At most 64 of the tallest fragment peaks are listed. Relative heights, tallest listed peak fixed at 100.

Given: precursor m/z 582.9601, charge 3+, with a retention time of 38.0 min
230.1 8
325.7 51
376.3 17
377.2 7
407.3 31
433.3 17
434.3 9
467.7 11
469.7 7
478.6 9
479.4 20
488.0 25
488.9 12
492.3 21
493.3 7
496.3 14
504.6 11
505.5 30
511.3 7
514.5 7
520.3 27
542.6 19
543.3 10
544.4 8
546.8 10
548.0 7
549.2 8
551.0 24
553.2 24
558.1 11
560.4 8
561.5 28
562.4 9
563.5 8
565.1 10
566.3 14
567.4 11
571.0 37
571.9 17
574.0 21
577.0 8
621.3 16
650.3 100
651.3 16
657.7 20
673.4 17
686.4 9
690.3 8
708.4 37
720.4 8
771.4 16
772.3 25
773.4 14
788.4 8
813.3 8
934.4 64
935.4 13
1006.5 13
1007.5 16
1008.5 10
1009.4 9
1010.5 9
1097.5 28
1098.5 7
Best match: [TMT6plex]-DLYSPEYPGPSHR
Probability: 0.99
Lower-ranked matches: -
Mods: a TMT 6/10/11-plex tag on the N-terminus; Molecular formula: C76[13C]4H116N19[15N]O24; Theoretical neutral mass: 1745.8576 Da; Bonds covered: 6 of 12; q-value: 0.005; Protein's organism: Homo sapiens; Residues the ladder does not order: D1-Y3, P5-E6, P10-R13
Marked peaks: 325.7 y6++; 407.3 y7++; 467.7 b6++; 496.3 y4+; 511.3 y9-H2O++; 520.3 y9++; 549.2 b7++; 553.2 y5+; 577.0 precursor-H2O+++; 621.3 b3+; 650.3 y6+; 651.3 y6+ M+1; 690.3 b4-H2O+; 708.4 b4+; 813.3 y7+; 934.4 b6+; 935.4 b6+ M+1; 1097.5 b7+; 1098.5 b7+ M+1

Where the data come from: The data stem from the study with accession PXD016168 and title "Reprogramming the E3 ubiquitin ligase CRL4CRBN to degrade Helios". The sample was obtained from Homo sapiens. Proteins were proteolysed with trypsin. Fragmentation: CID; instrument: Orbitrap Fusion Lumos. Low-resolution MS/MS; allow 0.5 m/z on fragment masses.